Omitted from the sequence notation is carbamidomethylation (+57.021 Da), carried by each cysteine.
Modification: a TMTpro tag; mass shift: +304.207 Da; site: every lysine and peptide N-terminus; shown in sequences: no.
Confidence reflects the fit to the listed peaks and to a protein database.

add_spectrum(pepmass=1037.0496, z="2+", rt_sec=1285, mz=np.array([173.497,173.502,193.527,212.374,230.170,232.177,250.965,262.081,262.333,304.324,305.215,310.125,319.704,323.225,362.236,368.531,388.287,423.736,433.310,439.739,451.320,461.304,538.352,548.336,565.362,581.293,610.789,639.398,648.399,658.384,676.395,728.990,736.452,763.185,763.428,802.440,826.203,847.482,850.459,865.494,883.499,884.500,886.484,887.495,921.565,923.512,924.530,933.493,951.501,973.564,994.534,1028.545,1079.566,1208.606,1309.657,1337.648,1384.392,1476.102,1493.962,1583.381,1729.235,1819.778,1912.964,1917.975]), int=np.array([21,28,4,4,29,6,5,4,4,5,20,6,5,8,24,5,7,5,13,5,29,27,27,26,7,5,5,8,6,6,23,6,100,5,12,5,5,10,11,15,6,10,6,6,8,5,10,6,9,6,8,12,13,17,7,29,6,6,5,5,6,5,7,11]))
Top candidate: GVSQSSTQEEPTSK
How sure: near certain, 99%
PTMs: only the fixed ones
Monoisotopic mass: 2072.0883 Da
Precursor error: -1.7 ppm
Explained intensity: 61%
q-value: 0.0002
Observed mass: 2072.085 Da
Matched peaks: 451.320: y1, 538.352: y2, 639.398: y3, 736.452: y4, 865.494: y5, 994.534: y6, 362.236: b1, 461.304: b2, 548.336: b3, 676.395: b4, 763.428: b5, 850.459: b6, 951.501: b7, 1079.566: b8, 1208.606: b9, 1337.648: b10, 847.482: y5-H2O, 658.384: b4-H2O, 933.493: b7-H2O, 433.310: a2, 648.399: a4, 923.512: a7, 1309.657: a10, 1028.545: parent-NH3^2+, 305.215: cleaved tag

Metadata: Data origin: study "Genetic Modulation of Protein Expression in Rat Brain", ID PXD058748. This one is from Rattus norvegicus. Conditions of this sample: material: whole brain. The peptides result from digestion with trypsin. Spectra were acquired by HCD fragmentation; the instrument was Orbitrap Fusion.